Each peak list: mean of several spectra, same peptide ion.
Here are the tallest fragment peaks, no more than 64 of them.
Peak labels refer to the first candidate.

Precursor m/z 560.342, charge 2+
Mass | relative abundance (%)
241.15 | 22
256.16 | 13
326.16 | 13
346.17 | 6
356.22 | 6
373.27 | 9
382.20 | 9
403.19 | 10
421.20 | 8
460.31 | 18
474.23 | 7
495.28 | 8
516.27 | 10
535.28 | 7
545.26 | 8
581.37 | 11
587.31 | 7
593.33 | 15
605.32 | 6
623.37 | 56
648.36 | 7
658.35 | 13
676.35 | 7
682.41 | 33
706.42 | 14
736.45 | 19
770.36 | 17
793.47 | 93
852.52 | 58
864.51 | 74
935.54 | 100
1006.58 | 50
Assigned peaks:
373.27  y3
460.31  y4
623.37  y5
736.45  y6
793.47  y7
864.51  y8
935.54  y9
1006.58  y10
256.16  b3
495.28  y10-NH3++
421.20  GIYS internal
Ranking:
- LAAAGIYSILK (prob. 99%)
Modifications: none
Formula: C53H90N12O14
Calculated monoisotopic mass: 1118.6699 Da
Explained intensity: 61%
Bonds covered: 8 of 10
Order taken from the database: I9-K11

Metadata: Sample species: Zea mays. Frag. method: CID.